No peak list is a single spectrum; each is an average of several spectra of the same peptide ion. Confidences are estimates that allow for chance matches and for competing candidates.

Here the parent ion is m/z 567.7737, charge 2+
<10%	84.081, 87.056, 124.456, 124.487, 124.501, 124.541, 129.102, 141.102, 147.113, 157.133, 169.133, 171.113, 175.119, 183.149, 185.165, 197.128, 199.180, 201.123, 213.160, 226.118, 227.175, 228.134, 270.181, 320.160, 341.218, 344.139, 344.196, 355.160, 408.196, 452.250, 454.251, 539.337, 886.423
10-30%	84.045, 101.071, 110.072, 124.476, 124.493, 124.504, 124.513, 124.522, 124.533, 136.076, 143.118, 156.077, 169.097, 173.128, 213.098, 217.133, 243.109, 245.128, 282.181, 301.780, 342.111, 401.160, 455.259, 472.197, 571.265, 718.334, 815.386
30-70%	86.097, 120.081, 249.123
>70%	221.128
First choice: TFAPFVAGMGH
Est. probability: 99%
Could also be: none
Mods: none; Formula: C53H75N13O13S; Share of listed intensity explained: 52%; From protein: Protein DedA (dedA, P0ABP6); Species: Escherichia coli; Order not fixed by the main ion series: T1-F2
Identified fragments: immonium H at 110.072 | immonium F at 120.081 | internal AP-CO at 141.102 | internal VA-CO at 143.118 | y1 at 156.077 | internal AP at 169.097 | internal VA at 171.113 | y2 at 213.098 | internal PF-CO at 217.133 | a2 at 221.128 | internal VAG at 228.134 | internal PF at 245.128 | b2 at 249.123 | b3 at 320.160 | y3 at 344.139 | internal PFV at 344.196 | y4 at 401.160 | y8^2+ at 408.196 | y5 at 472.197 | y6 at 571.265 | y7 at 718.334 | y8 at 815.386 | y9 at 886.423

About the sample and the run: The material is from Escherichia coli. Fragmentation technique: HCD.